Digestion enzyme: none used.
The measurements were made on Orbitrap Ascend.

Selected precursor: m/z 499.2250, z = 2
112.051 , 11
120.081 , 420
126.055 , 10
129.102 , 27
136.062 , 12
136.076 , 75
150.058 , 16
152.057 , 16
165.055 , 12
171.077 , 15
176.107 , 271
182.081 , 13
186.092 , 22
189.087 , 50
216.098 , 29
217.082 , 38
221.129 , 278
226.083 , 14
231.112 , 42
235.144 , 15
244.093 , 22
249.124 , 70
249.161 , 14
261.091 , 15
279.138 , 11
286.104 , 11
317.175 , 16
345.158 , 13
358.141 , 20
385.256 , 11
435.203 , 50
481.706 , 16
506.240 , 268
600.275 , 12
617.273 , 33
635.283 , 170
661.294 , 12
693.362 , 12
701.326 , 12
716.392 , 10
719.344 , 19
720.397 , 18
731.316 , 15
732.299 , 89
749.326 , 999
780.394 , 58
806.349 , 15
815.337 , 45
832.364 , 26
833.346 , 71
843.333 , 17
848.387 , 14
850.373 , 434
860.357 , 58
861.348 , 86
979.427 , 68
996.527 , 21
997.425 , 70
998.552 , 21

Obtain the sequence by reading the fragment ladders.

The precursor, m/z 499.2250 with charge state 2+, has neutral mass 996.435 Da.

y ladder, read from the C-terminal end, beginning with water plus a proton (19.018):
y1 150.058: +131.040 = M
y3 435.203: +285.145 = perhaps E + R, or V + W (order unknown)
y4 506.240: +71.037 = A
y5 635.283: +129.043 = E
y6 749.326: +114.043 = N
y7 850.373: +101.047 = T
The last y ion falls 147.07 short of MH+, which corresponds to F

Reading from the N-terminal end, the b series starts at a proton (1.007):
b2 249.124: +248.117 = perhaps F + T (order unknown)
b? 719.344: +470.220 = a gap, not read here
b? 848.387: +129.043 = E
Mass difference, last b ion to MH+ minus H2O: 131.05 = M

Joining the ladders at b 719.344 and y 435.203: 156.10 = R

FTNEAREM matches; calculated mass 996.433 Da.

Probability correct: 0.99
Fragment assignments: y1 150.058, y3 435.203, y4 506.240, y5 635.283, y6 749.326, y7 850.373, b2 249.124, b6 719.344, b7 848.387, y2-H2O 261.091, y5-H2O 617.273, y6-H2O 731.316, y6-NH3 732.299, y7-H2O 832.364, y7-NH3 833.346, b2-H2O 231.112, b3-H2O 345.158, a2 221.129, int. TN 216.098, int. NE-H2O 226.083, int. NE 244.093, F immonium 120.081